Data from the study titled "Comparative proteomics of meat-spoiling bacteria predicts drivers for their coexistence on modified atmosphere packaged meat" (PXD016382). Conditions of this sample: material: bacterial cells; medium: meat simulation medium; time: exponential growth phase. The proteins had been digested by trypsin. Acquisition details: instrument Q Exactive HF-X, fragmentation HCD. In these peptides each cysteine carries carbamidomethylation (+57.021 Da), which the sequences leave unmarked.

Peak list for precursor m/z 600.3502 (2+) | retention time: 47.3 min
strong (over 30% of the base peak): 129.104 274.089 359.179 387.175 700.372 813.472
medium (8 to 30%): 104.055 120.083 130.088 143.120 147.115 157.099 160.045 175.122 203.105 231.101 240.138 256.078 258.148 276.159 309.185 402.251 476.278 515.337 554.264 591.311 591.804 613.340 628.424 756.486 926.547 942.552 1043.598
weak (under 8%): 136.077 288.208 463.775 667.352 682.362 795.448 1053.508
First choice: GVTEGQLLNIR
ID confidence: 99%
Elemental formula: C51H90N16O17
Intensity explained: 27%
Backbone bonds with an ion: 8 of 10
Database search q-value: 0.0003
Residues the ladder does not order: G1-V2, E4-G5
Fragment ions: 129.104: a2, 157.099: b2, 175.122: y1, 240.138: b3-H2O, 258.148: b3, 288.208: y2, 402.251: y3, 515.337: y4, 554.264: b6-H2O, 628.424: y5, 667.352: b7-H2O, 756.486: y6, 942.552: y8, 1043.598: y9